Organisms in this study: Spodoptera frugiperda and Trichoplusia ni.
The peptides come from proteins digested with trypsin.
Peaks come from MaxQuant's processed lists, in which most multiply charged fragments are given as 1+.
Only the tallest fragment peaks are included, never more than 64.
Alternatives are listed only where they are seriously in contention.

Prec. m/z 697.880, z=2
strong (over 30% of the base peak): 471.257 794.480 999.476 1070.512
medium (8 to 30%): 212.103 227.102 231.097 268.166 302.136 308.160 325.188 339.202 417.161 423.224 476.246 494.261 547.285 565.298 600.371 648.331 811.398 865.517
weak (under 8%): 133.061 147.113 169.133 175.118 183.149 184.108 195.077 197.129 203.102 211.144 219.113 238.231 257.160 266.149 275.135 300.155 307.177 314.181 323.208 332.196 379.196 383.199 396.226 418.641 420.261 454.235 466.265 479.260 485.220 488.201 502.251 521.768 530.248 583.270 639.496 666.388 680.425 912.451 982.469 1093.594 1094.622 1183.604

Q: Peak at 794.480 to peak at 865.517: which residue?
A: The two peaks differ by 71.037; this matches alanine (A), residue mass 71.037.

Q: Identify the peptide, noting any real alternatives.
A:
#1 TEADLAPPPKVEK (confidence 0.99)

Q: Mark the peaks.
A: y1 (147.113) | y5 (600.371) | y7 (794.480) | y8 (865.517) | b2 (231.097) | b3 (302.136) | b4 (417.161) | b5 (530.248) | b6-H2O (583.270) | a2 (203.102) | a5 (502.251) | internal APP (266.149) | internal ADL (300.155) | internal PPK (323.208) | internal PPPK (420.261)

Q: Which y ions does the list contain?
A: y1, y5, y7 and y8.

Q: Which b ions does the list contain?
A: b2, b3, b4 and b5.